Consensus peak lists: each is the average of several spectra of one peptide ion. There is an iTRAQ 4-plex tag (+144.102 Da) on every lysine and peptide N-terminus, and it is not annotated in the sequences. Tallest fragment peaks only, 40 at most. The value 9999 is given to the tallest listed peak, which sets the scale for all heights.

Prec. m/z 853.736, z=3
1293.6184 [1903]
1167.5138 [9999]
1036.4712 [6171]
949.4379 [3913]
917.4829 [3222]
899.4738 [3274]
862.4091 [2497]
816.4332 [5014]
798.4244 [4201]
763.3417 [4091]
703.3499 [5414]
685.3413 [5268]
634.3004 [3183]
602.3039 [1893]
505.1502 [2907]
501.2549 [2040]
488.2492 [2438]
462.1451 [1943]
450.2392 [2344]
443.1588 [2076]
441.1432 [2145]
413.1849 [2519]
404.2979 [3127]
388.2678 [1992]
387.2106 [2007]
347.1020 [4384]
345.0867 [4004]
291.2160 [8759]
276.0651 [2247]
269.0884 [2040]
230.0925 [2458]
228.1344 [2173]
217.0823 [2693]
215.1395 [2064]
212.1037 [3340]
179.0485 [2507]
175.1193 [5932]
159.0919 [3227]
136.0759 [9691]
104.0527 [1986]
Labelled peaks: 175.12: y1 | 634.30: y5 | 763.34: y6 | 862.41: y7 | 949.44: y8 | 1036.47: y9 | 1167.51: y10 | 387.21: b3 | 501.25: b4 | 602.30: b5 | 703.35: b6 | 816.43: b7 | 917.48: b8 | 1293.62: b11 | 685.34: b6-H2O | 798.42: b7-H2O | 899.47: b8-H2O | 215.14: TI internal | 104.05: immonium M
Leading candidate: GANNTTITFDNVMSSVENMVDR
Match confidence: 99%
Modifications: only the fixed ones
Elemental formula: C102[13C]3H171N30[15N]O39S2
Theoretical neutral mass: 2558.1863 Da
Bonds covered: 14 of 21

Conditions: Species of origin: Plasmodium falciparum. For these spectra the fragmentation method was HCD.